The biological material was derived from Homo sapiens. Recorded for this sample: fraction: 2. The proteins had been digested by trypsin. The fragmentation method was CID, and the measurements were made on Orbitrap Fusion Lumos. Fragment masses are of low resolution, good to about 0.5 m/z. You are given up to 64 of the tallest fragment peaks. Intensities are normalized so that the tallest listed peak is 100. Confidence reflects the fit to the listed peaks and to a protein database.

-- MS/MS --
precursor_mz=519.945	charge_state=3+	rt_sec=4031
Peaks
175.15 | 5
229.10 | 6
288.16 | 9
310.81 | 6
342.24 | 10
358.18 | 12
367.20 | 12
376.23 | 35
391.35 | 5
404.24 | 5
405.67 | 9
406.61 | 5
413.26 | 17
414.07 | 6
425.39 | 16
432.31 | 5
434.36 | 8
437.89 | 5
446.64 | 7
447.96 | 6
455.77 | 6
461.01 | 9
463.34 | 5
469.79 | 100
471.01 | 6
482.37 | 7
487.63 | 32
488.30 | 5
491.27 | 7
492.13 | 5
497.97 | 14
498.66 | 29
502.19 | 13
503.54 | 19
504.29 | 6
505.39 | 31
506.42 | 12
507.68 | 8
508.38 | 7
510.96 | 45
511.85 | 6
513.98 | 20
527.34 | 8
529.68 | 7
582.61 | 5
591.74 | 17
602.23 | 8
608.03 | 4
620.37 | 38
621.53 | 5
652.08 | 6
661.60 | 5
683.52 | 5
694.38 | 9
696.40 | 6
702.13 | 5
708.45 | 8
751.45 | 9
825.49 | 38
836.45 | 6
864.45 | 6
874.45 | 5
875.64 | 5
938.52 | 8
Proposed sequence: (+229.16)-M(+15.99)ATFEIDEK(+229.16) - confident
Molecular formula: C63[13C]8H114N12[15N]2O22S; Explained intensity: 47%; Cleavages seen: 5 of 8; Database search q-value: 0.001; Precursor neutral mass: 1556.813 Da
Fragment assignments: 469.79 = b6^2+, 620.37 = y3, 825.49 = b5, 376.23 = y1, 505.39 = y2, 513.98 = parent-H2O^3+, 413.26 = b5^2+, 591.74 = b8^2+ or y8^2+, 506.42 = y2 isotope, 367.20 = y4^2+, 358.18 = y1-H2O or y4-H2O^2+, 461.01 = b6-H2O^2+, 527.34 = b7^2+, 938.52 = b6, 696.40 = b4, 488.30 = y2-NH3, 621.53 = y3 isotope